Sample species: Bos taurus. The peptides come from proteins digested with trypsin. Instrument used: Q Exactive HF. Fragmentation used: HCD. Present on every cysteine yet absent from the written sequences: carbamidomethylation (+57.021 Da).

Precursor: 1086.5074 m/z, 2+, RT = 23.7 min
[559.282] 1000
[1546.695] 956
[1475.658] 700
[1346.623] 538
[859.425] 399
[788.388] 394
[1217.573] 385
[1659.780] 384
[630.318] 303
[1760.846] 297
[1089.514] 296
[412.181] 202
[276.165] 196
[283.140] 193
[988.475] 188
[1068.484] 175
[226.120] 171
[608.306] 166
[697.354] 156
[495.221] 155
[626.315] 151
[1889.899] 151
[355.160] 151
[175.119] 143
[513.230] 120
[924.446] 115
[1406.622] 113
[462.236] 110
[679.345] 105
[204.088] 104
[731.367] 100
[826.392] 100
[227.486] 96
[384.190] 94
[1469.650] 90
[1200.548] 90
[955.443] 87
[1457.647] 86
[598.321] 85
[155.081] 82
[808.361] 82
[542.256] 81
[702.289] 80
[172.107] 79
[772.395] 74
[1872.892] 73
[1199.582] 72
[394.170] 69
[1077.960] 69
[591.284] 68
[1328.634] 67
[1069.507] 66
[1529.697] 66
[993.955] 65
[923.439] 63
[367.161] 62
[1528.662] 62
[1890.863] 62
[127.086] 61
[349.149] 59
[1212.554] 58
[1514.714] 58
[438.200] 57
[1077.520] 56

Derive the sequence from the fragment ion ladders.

Precursor m/z 1086.5074 at 2+ works out to 2171.000 Da neutral mass.

Here is the y series, read from the C-terminus and starting from water plus a proton (19.018):
y1 175.119: +156.101 = R
y2 276.165: +101.046 = T
y? 559.282: +283.117 = tentatively P + W, order unknown
y? 630.318: +71.036 = A
y? 731.367: +101.049 = T
y? 788.388: +57.021 = G
y? 859.425: +71.037 = A
y? 988.475: +129.050 = E
y? 1089.514: +101.039 = T
y? 1217.573: +128.059 = Q
y? 1346.623: +129.050 = E
y? 1475.658: +129.035 = E
y? 1546.695: +71.037 = A
y? 1659.780: +113.085 = L/I
Interval from the last y ion to the full peptide (MH+): 512.23 = a stretch of undetermined residues

b ladder from the N-terminus, baseline proton = 1.007:
b2 155.081: +154.074 = tentatively G + P, order unknown
b3 283.140: +128.059 = Q
b4 412.181: +129.041 = E
b5 513.230: +101.049 = T
b6 626.315: +113.085 = L/I
b7 697.354: +71.039 = A
b8 826.392: +129.038 = E
b9 955.443: +129.051 = E

Partial sequence: <gap 154.074>QETLAEEQTEAGTA<gap 283.117>TR. Read L as L or I.

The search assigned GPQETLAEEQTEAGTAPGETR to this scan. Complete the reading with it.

154.074 = GP (calculated 154.074)
283.117 = PGE (calculated 283.117)
Total: 2170.998 Da calculated, 2171.000 Da from the precursor.

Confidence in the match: near certain, 99%
Marked peaks: 127.086 [a2] | 155.081 [b2] | 175.119 [y1] | 226.120 [internal PQ] | 276.165 [y2] | 283.140 [b3] | 355.160 [internal PQE] | 384.190 [a4] | 394.170 [b4-H2O] | 412.181 [b4] | 495.221 [b5-H2O] | 513.230 [b5] | 542.256 [y5-NH3] | 559.282 [y5] | 598.321 [a6] | 608.306 [b6-H2O] | 626.315 [b6] | 630.318 [y6] | 679.345 [b7-H2O] | 697.354 [b7] | 731.367 [y7] | 788.388 [y8] | 826.392 [b8] | 859.425 [y9] | 955.443 [b9] | 988.475 [y10] | 1089.514 [y11] | 1200.548 [y12-NH3] | 1217.573 [y12] | 1346.623 [y13] | 1457.647 [y14-H2O] | 1475.658 [y14] | 1546.695 [y15] | 1659.780 [y16]